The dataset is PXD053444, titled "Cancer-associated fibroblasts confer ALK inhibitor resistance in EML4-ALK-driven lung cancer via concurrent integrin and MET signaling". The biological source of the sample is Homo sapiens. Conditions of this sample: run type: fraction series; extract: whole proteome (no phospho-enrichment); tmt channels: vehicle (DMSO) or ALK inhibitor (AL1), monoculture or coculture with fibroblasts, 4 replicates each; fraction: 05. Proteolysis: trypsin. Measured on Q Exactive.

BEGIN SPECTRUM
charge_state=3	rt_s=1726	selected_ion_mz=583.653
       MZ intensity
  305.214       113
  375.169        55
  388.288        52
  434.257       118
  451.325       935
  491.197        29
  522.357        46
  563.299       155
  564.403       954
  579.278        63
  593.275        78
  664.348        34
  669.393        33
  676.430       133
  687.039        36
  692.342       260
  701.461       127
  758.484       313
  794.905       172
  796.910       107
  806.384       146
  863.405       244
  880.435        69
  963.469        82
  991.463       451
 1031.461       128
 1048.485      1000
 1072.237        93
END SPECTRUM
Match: (tmtpro)-EEENGQGHLK(tmtpro) (99%)
PTMs: a TMTpro tag on the N-terminus and a TMTpro tag on K10
Intensity explained: 70%
Backbone bonds with an ion: 8 of 9
Protein match: Phosphorylated adapter RNA export protein (PHAX, Q9H814)
Protein positions: 189-198
Measured neutral mass: 1747.937 Da
Assignments: 564.403 is y2+ | 701.461 is y3+ | 758.484 is y4+ | 434.257 is b1+ | 563.299 is b2+ | 692.342 is b3+ | 806.384 is b4+ | 863.405 is b5+ | 991.463 is b6+ | 1048.485 is b7+ | 593.275 is b8++ | 1031.461 is b7-NH3+ | 664.348 is a3+ | 963.469 is a6+ | 305.214 is whole tag